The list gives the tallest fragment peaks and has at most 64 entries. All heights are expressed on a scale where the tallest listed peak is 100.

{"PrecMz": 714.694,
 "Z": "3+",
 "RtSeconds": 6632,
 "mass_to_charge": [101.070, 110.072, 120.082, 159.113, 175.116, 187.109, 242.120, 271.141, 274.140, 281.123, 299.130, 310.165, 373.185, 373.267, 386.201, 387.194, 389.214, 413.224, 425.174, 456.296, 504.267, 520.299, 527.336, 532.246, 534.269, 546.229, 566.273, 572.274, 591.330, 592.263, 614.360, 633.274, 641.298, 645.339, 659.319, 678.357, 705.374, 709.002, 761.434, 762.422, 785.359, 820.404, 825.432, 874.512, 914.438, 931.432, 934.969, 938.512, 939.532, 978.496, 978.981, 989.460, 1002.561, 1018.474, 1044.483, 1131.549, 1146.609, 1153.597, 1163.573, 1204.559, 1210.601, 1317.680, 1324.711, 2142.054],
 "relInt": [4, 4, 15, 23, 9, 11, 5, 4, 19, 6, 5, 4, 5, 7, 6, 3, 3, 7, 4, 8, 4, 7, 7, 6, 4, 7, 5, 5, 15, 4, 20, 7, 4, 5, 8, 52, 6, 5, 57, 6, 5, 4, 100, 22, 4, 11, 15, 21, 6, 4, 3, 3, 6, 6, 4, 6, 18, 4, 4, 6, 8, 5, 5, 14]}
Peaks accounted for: 175.12 = y1; 520.30 = y4; 591.33 = y5; 678.36 = y6; 825.43 = y7; 413.22 = y7²⁺; 938.51 = y8; 1153.60 = y10; 1210.60 = y11; 934.97 = y18²⁺; 978.50 = y19²⁺; 187.11 = b2; 274.14 = b3; 572.27 = b7; 989.46 = b11; 1204.56 = b13; 456.30 = y4-CH4SO; 614.36 = y6-CH4SO; 761.43 = y7-CH4SO; 874.51 = y8-CH4SO; 820.40 = y15-H2O²⁺; 914.44 = b10-H2O; 159.11 = a2; 2142.05 = p; 386.20 = int(LGSQ); 546.23 = int(PGGSGW[Trp->Kynurenin]); 101.07 = immonium Q; 120.08 = immonium F
Proposed peptide: SVSPGGSGW[Trp->Kynurenin]LGSQLFSAM[Oxidation]VVR
Assignment confidence: likely, 75%
Could also be: nothing close
Precursor neutral mass: 2141.060 Da

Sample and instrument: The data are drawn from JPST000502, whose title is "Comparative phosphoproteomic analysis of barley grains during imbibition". The sample: organism: Hordeum vulgare; strain: Golden Promise; material: embryo; extract: phosphopeptide enrichment (HAMMOC, titania). The proteins were cleaved with trypsin. Run on TripleTOF 5600.